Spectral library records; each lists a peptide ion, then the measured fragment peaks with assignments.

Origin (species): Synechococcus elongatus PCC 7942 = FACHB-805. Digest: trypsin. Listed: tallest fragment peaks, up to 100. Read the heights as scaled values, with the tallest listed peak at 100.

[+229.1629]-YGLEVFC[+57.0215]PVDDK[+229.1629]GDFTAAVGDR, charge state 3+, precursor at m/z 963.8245
110.072 8%;
112.088 6% (immonium R-NH3);
115.087 3%;
116.071 4%;
120.081 22% (immonium F);
133.043 10% (immonium C(cam));
136.076 12% (immonium Y);
155.126 4%;
158.093 9% (y(1)-NH3);
158.136 4%;
165.103 3%;
169.134 4% (PV-CO internal);
171.113 5% (GL internal);
173.150 10%;
175.119 65% (y(1));
176.160 7%;
186.153 7%;
188.160 6%;
197.129 3% (PV internal);
211.686 18%;
230.170 100% (intact tag);
248.181 36%;
273.120 4% (y(2)-NH3);
290.146 4% (y(2));
300.155 6% (GLE internal);
330.141 9% (y(3)-NH3);
347.168 11% (y(3));
365.239 14% (a(1));
376.275 4%;
376.698 5%;
393.234 24% (b(1));
429.210 4% (y(4)-NH3);
433.241 3%;
446.236 6% (y(4));
450.255 22% (b(2));
497.762 21%;
517.273 8% (y(5));
530.315 5% (DK[+229.1629]G internal);
535.344 14% (a(3));
554.304 20%;
563.339 23% (b(3));
588.309 6% (y(6));
610.846 4%;
664.388 10% (a(4));
683.370 50% (y(11)^2);
689.355 6% (y(7));
692.382 60% (b(4));
740.884 34% (y(12)^2);
752.390 4%;
763.455 8% (a(5));
791.450 41% (b(5));
798.396 6% (y(13)^2);
836.426 48% (y(8));
864.109 8%;
896.458 16% (y(15)^2);
899.493 4%;
900.500 6%;
910.526 5% (a(6));
918.464 3%;
938.519 30% (b(6));
941.491 4% (b(12)^2);
951.456 3% (y(9));
956.488 5%;
957.818 4% (precursor-H2O^3);
958.150 8% (precursor-NH3^3);
976.472 6% (y(16)^2);
994.515 5%;
1007.544 6%;
1008.476 13% (y(10));
1027.519 16% (b(14)^2);
1050.007 10% (y(17)^2);
1070.555 12% (a(7));
1098.548 20% (b(7));
1107.607 4%;
1151.579 3% (b(16)^2);
1164.061 4% (y(19)^2);
1187.095 5% (b(17)^2);
1208.608 6%;
1211.614 8%;
1222.618 4% (b(18)^2);
1249.113 5% (y(21)^2);
1294.669 4% (b(9));
1306.658 4%;
1323.634 4%;
1325.646 4%;
1326.639 4%;
1330.650 3%;
1358.170 6% (b(21)^2);
1365.736 10% (y(11));
1366.652 10%;
1409.700 12% (b(10));
1480.761 8% (y(12));
1524.726 9% (b(11));
1595.789 8% (y(13));
1634.788 3%;
1637.806 5%;
1791.913 12% (y(15));
1951.950 5% (y(16));
2099.015 3% (y(17));
2576.221 3%
Chance of being right: 99%

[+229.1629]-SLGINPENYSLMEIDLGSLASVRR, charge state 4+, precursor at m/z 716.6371
110.072 33%;
112.087 9% (immonium R-NH3);
116.071 6%;
120.081 66%;
136.076 69% (immonium Y);
143.118 8%;
158.093 11% (y(1)-NH3);
167.082 6%;
169.134 9%;
171.113 7%;
173.129 11%;
173.150 7%;
175.119 67% (y(1));
183.113 9%;
183.149 15%;
186.087 6%;
195.077 7%;
197.129 11%;
199.108 28%;
201.124 15%;
211.144 7%;
211.664 22%;
211.673 21%;
215.139 7%;
227.103 28%;
228.134 8%;
230.170 83% (intact tag);
244.093 7%;
248.181 88%;
250.119 10%;
261.090 9%;
278.113 10%;
288.203 23%;
290.146 17%;
317.203 15% (b(1));
329.240 8%;
331.218 6% (y(2));
341.146 23% (NPE internal);
343.255 8%;
347.135 6%;
359.213 10%;
376.276 31%;
430.287 16% (b(2));
433.297 6%;
441.274 14%;
442.323 7%;
462.255 7%;
477.324 6%;
479.794 50% (y(9)^2);
487.308 87% (b(3));
489.359 6%;
504.335 6%;
561.300 7%;
571.366 9%;
572.398 21% (a(4));
587.381 8%;
593.850 12% (y(11)^2);
600.392 62% (b(4));
611.312 8%;
617.419 7%;
643.398 8%;
658.369 8% (y(12)^2);
674.906 9%;
684.932 9%;
686.440 12% (a(5));
687.422 7%;
702.363 19%;
704.451 46%;
714.435 100% (b(5));
718.374 6%;
722.913 7%;
723.413 75%;
723.886 22% (y(13)^2);
726.031 8%;
770.392 6%;
771.445 6% (y(7)-NH3);
772.442 20%;
773.402 15%;
780.431 14% (y(14)^2);
787.718 13%;
789.411 10%;
815.446 9%;
819.477 8%;
823.948 27% (y(15)^2);
828.469 11% (y(8)-NH3);
841.427 13%;
846.497 7%;
905.482 18% (y(16)^2);
940.500 6%;
941.557 10% (y(9)-NH3);
948.498 9%;
953.987 9% (y(17)-NH3^2);
958.576 12% (y(9));
961.459 10%;
962.504 23% (y(17)^2);
996.573 16%;
1018.019 7% (y(18)-H2O^2);
1027.022 6% (y(18)^2);
1056.581 11% (y(10)-NH3);
1075.550 8% (y(19)^2)
Chance of being right: 99%

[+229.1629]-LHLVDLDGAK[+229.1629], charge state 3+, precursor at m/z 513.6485
110.072 16% (immonium H);
115.087 5%;
120.081 100%;
125.108 3%;
136.076 4%;
138.091 3%;
143.082 6%;
143.118 2%;
158.093 6%;
173.150 4%;
175.119 14%;
176.160 3%;
178.103 4%;
185.165 3%;
186.153 3%;
188.160 5%;
190.144 5%;
200.103 3%;
201.123 4%;
212.404 5%;
212.413 18%;
217.131 4%;
217.150 6%;
219.113 5%;
224.139 7%;
226.663 10%;
230.170 62% (intact tag);
240.660 13% (b(2)^2);
243.665 6%;
244.158 4% (y(3)-NH3^2);
245.181 15%;
247.197 6%;
248.181 36%;
297.202 6% (b(3)^2);
315.259 7% (a(1));
322.197 6%;
329.238 3%;
332.739 4%;
343.255 22% (b(1));
372.281 3%;
376.195 4%;
376.222 8%;
376.276 62% (y(1));
388.275 15%;
392.202 3%;
392.252 13%;
393.204 7%;
393.260 10%;
395.231 3%;
395.268 10%;
400.276 22%;
404.250 17% (b(5)^2);
411.215 3%;
414.292 10%;
431.238 4%;
432.229 18%;
436.323 2%;
447.312 7% (y(2));
452.318 6% (a(2));
463.308 13%;
480.291 3%;
480.313 70% (b(2));
485.366 7%;
487.307 15% (y(3)-NH3);
488.282 2%;
495.260 3%;
495.327 3%;
501.323 3%;
502.273 5%;
504.334 55% (y(3));
533.277 10%;
538.807 3%;
552.804 12%;
558.346 3%;
561.272 59%;
562.375 3%;
565.402 3% (a(3));
575.372 25%;
593.397 14% (b(3));
601.343 6%;
609.345 3%;
616.350 9%;
619.362 18% (y(4));
642.402 4%;
643.857 5%;
646.361 10%;
646.408 13%;
652.860 3%;
656.346 3%;
674.356 70%;
687.388 3%;
717.445 5%;
732.446 6% (y(5));
793.430 5%;
807.492 6% (b(5));
821.425 28%;
847.473 7% (y(6));
892.458 8%;
963.500 3%;
1104.600 3%
Chance of being right: 99%

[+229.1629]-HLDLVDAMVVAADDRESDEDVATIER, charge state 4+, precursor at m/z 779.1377
110.072 12% (immonium H);
115.087 4%;
116.071 3%;
120.081 6%;
136.076 9%;
143.118 7% (VA-CO internal);
158.093 4% (y(1)-NH3);
171.113 6% (VA internal);
171.149 6% (VV-CO internal);
175.119 32% (y(1));
183.149 7%;
187.071 3% (DA internal);
187.144 3% (TI-CO internal);
199.144 3% (VV internal);
201.123 3%;
203.085 3% (AM internal);
203.121 5% (MV-CO internal);
211.144 4%;
211.944 3%;
211.951 5%;
215.103 3% (VD internal);
215.139 3% (TI internal);
226.119 5%;
230.170 25% (intact tag);
231.116 3% (MV internal);
248.181 19%;
269.124 4%;
286.140 4% (VDA internal);
287.135 6% (y(2)-NH3);
298.174 33% (b(3)^2);
304.162 4% (y(2));
318.112 4% (DAM internal);
340.719 11%;
354.716 32% (b(4)^2);
367.229 13% (b(1));
372.732 6%;
376.276 8%;
381.248 5%;
390.253 8%;
404.250 7% (b(5)^2);
417.246 3% (y(3));
452.759 3% (b(6)-H2O^2);
461.764 100% (b(6)^2);
480.314 8% (b(2));
483.284 3%;
497.282 42% (b(7)^2);
500.296 6%;
511.315 4%;
516.299 3%;
518.294 6% (y(4));
560.848 8%;
562.802 4% (b(8)^2);
589.331 12% (y(5));
595.340 48% (b(3));
603.239 3%;
609.373 3%;
623.324 3%;
627.375 7%;
629.382 4%;
651.920 3%;
659.886 3%;
665.917 7%;
682.854 3%;
688.399 24% (y(6));
708.424 34% (b(4));
710.339 16% (y(12)^2);
737.050 5%;
738.167 5%;
739.396 3%;
742.466 3%;
758.383 3%;
767.852 31% (y(13)^2);
803.426 8% (y(7));
805.980 4%;
807.493 7% (b(5));
825.367 4% (y(14)^2);
847.306 4%;
860.336 4%;
860.885 11% (y(15)^2);
896.403 30% (y(16)^2);
900.479 12%;
922.520 22% (b(6));
932.468 14% (y(8));
945.938 41% (y(17)^2);
959.407 5%;
993.557 30% (b(7));
995.472 19% (y(18)^2);
1033.371 3%;
1049.656 3%;
1058.477 3%;
1060.991 7% (y(19)^2);
1096.510 3% (y(20)^2);
1104.406 7%;
1124.598 17% (b(8));
1134.528 8% (y(10));
1154.025 6% (y(21)^2);
1203.473 8%;
1223.666 3% (b(9));
1263.568 5% (y(11));
1302.543 5%
Chance of being right: 99%

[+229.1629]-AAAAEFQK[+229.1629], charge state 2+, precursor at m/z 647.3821
110.072 8%;
113.858 2%;
133.086 2%;
136.076 2%;
155.093 2%;
155.126 4%;
159.998 5%;
173.150 7%;
175.119 6%;
176.160 4%;
186.153 8%;
188.160 3%;
191.115 2%;
192.119 2%;
204.118 2%;
214.139 2%;
222.157 2%;
229.167 3%;
230.170 100% (intact tag);
231.166 2%;
233.190 3%;
235.124 2%;
244.150 4%;
245.181 15%;
247.129 2%;
247.197 6%;
248.181 79%;
258.165 5%;
260.072 2%;
260.145 4%;
263.192 3%;
273.213 13% (a(1));
277.216 4%;
284.146 3%;
292.134 3%;
301.207 15% (b(1));
302.156 4%;
304.163 3%;
311.173 2%;
330.271 3%;
338.156 2%;
344.193 2%;
344.250 4% (a(2));
363.193 3%;
372.208 3%;
372.245 9% (b(2));
372.283 5%;
373.287 7%;
376.276 17% (y(1));
415.286 2% (a(3));
416.272 2%;
417.276 4%;
443.281 10% (b(3));
452.344 3%;
471.219 3%;
488.326 7%;
489.310 5%;
504.335 7% (y(2));
510.246 4%;
514.319 4% (b(4));
529.307 3%;
532.317 8%;
532.350 5%;
595.864 7%;
611.306 2%;
615.331 2%;
615.369 4% (a(5));
625.374 2%;
629.325 3%;
629.363 3%;
629.402 3%;
636.384 2%;
643.361 17% (b(5));
651.403 8% (y(3));
675.714 4%;
675.753 3%;
716.909 2%;
762.434 3% (y(4)-H2O);
763.383 2%;
780.447 6% (y(4));
790.429 6% (b(6));
811.775 2%;
851.484 6% (y(5));
854.327 2%;
862.642 2%;
893.567 2%;
918.489 5% (b(7));
922.521 5% (y(6));
993.556 7% (y(7));
1005.946 2%;
1013.521 2%;
1023.468 2%;
1064.598 6%;
1094.636 2%;
1104.147 2%;
1136.629 8%;
1139.643 31%;
1140.081 2%;
1182.110 2%;
1214.833 2%
Chance of being right: 99%

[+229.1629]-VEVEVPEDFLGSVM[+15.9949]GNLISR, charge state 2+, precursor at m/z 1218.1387
110.072 3%;
112.087 3% (immonium R-NH3);
120.081 4% (immonium F);
136.076 3%;
158.092 2% (y(1)-NH3);
173.150 4%;
175.119 13% (y(1));
176.160 2%;
183.113 2% (IS-H2O internal);
183.149 2%;
186.153 3%;
188.160 2%;
199.108 1% (PE-CO internal);
201.123 2% (IS internal);
226.119 2%;
227.103 2% (PE internal);
229.119 2% (EV internal);
230.170 52% (intact tag);
245.124 4% (y(2)-NH3);
248.181 9%;
262.151 3% (y(2));
285.156 3% (GNL internal);
301.244 21% (a(1));
329.239 29% (b(1));
342.130 8% (PED internal);
358.209 2% (y(3)-NH3);
368.193 2%;
375.235 2% (y(3));
376.276 4%;
429.247 2%;
430.287 9% (a(2));
458.281 50% (b(2));
461.202 2%;
488.320 3% (y(4));
489.199 3% (PEDF internal);
490.318 2%;
529.355 8% (a(3));
557.350 26% (b(3));
585.335 2% (y(5)-NH3);
602.283 2% (PEDFL internal);
602.363 2% (y(5));
658.398 15% (a(4));
659.381 7% (y(6));
685.357 3%;
686.392 100% (b(4));
728.326 2%;
742.423 3% (y(7)-CH4SO);
757.466 12% (a(5));
785.461 55% (b(5));
798.450 3%;
813.457 2%;
815.475 2%;
827.393 2%;
841.487 3% (y(8)-CH4SO);
910.474 2%;
928.522 3% (y(9)-CH4SO);
985.542 5% (y(10)-CH4SO);
1011.560 2% (b(7));
1049.542 2% (y(10));
1098.630 3% (y(11)-CH4SO);
1126.583 12% (b(8));
1177.134 2%;
1177.637 7%;
1186.140 19% (precursor-CH4SO^2);
1186.642 58%;
1211.124 2%;
1245.696 23% (y(12)-CH4SO);
1273.651 4% (b(9));
1309.697 2% (y(12));
1310.696 3% (y(12) iso1);
1360.725 5% (y(13)-CH4SO);
1361.727 5% (y(13)-CH4SO iso1);
1386.734 3% (b(10));
1443.753 2% (b(11));
1489.774 2% (y(14)-CH4SO);
1568.812 2%;
1569.800 4%;
1586.819 44% (y(15)-CH4SO);
1587.821 51% (y(15)-CH4SO iso1);
1601.865 3%;
1602.868 4%;
1650.814 6% (y(15));
1651.819 8% (y(15) iso1);
1685.888 9% (y(16)-CH4SO);
1686.890 12% (y(16)-CH4SO iso1);
1750.878 1%;
1796.920 2%;
1797.922 2%;
1814.933 7% (y(17)-CH4SO);
1815.933 11% (y(17)-CH4SO iso1);
1914.002 4% (y(18)-CH4SO);
1915.003 8% (y(18)-CH4SO iso1);
2026.031 2%;
2043.048 5% (b(17)-H2O);
2044.044 11% (b(17)-H2O iso1);
2143.114 3%;
2200.142 3%;
2214.151 4%;
2215.154 9%;
2217.160 12%
Chance of being right: 99%